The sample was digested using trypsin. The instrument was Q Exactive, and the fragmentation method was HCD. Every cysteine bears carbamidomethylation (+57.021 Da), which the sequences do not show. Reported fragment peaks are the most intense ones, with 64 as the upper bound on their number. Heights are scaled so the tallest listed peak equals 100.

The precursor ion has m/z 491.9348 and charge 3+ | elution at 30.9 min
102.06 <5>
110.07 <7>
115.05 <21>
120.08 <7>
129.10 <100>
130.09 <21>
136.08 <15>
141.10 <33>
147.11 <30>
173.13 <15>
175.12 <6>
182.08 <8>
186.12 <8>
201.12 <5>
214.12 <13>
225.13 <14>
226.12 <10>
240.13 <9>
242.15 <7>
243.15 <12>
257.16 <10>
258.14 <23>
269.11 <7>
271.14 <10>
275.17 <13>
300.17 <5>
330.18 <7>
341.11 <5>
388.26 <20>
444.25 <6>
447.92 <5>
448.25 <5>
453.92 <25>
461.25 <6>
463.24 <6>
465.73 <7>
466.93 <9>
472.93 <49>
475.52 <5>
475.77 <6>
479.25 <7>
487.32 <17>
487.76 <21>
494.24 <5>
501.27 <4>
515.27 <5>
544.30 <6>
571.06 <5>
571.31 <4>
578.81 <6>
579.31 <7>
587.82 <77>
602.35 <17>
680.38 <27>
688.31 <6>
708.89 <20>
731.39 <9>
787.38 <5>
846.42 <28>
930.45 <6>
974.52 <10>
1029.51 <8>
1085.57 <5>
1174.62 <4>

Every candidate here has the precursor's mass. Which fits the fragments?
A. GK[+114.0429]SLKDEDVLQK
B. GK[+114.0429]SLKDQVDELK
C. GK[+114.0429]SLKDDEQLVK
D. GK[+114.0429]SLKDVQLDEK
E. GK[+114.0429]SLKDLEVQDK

It's A: GK[+114.0429]SLKDEDVLQK. b and y ions matched: 15 for A, 11 for B, 12 for C, 10 for D and 10 for E.

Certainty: very strong, 99%
Assignments: [(102.06, "imm(E)"), (129.10, "y1-H2O"), (130.09, "y1-NH3"), (147.11, "y1"), (257.16, "y2-H2O"), (258.14, "y2-NH3"), (275.17, "y2"), (300.17, "b2"), (388.26, "y3"), (444.25, "internal-SLKD"), (472.93, "y11(3+)"), (479.25, "y8-NH3(2+)"), (487.32, "y4"), (487.76, "y8(2+)"), (494.24, "b8(2+)"), (544.30, "y9(2+)"), (578.81, "y10-H2O(2+)"), (579.31, "y10-NH3(2+)"), (587.82, "y10(2+)"), (602.35, "y5"), (708.89, "y11(2+)"), (731.39, "y6"), (846.42, "y7"), (974.52, "y8"), (1174.62, "y10")]